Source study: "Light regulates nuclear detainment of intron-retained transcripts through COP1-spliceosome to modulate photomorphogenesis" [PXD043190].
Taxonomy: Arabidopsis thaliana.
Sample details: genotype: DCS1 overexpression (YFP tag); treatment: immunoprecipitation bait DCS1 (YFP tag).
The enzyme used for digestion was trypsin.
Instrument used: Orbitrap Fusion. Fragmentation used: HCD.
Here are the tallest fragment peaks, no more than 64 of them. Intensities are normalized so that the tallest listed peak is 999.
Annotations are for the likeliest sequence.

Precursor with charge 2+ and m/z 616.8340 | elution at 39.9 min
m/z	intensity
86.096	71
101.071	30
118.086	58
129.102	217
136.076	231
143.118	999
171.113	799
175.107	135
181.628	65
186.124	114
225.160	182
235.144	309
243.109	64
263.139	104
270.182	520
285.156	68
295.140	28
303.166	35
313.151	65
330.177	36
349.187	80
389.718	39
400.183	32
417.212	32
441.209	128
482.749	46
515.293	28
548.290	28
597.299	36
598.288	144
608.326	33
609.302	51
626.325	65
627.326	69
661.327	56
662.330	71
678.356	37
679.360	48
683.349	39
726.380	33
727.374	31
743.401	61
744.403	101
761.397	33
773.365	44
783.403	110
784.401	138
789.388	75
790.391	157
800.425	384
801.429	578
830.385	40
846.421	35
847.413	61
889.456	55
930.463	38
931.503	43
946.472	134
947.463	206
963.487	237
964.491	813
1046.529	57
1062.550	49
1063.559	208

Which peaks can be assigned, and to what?
- 86.096: immonium L/I
- 101.071: immonium Q
- 118.086: y(1)
- 136.076: immonium Y
- 143.118: a(2)
- 171.113: b(2)
- 175.107: y(2)
- 186.124: internal GK
- 235.144: internal VY-CO
- 243.109: internal NQ
- 263.139: internal VY
- 270.182: b(3)
- 285.156: y(3)-H2O
- 295.140: internal PTN-H2O
- 303.166: y(3)
- 313.151: internal PTN
- 349.187: internal YGK
- 400.183: y(4)-NH3
- 417.212: y(4)
- 441.209: internal PTNQ
- 597.299: y(6)-H2O
- 598.288: y(6)-NH3
- 608.326: parent-NH3++
- 726.380: y(7)-NH3
- 743.401: y(7)
- 783.403: y(8)-NH3
- 800.425: y(8)
- 963.487: y(9)
- 1062.550: y(10)

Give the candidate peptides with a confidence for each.
GIVYGKPTNQGV, probability 99%